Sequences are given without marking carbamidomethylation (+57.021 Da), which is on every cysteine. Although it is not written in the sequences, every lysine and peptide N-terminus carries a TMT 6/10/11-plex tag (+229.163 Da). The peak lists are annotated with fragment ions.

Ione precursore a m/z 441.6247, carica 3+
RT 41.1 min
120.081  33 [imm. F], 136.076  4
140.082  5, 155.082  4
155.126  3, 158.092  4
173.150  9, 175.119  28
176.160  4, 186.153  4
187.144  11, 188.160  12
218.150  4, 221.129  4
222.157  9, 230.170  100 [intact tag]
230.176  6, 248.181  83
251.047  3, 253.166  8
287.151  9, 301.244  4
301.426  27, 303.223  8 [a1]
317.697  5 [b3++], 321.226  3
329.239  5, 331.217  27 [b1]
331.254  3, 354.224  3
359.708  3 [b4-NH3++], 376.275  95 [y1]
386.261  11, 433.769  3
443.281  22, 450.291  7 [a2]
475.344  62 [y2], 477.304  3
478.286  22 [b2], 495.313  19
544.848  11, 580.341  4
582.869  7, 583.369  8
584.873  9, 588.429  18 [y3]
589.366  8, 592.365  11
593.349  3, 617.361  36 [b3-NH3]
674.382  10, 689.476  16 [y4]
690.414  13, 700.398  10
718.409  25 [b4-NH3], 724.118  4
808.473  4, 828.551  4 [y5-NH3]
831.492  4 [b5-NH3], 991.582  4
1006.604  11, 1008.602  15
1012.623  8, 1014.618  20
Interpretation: TFRTLVK (0.98)
Matched intensity: 49%; Bond coverage: 6 of 6; Taxon: Mus musculus; Measured neutral mass: 1321.852 Da

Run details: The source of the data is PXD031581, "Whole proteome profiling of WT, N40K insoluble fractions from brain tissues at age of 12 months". Sample species: Mus musculus. The sample: run type: fraction series; material: hippocampus; time: 12 months of age; extract: RIPA-insoluble fraction (8 M urea, 2% SDS); tmt mix: wild type and N40K transgenic; fraction: 34. The sample was digested using trypsin. Mass spectrometer: Q Exactive HF. Fragmentation method: HCD.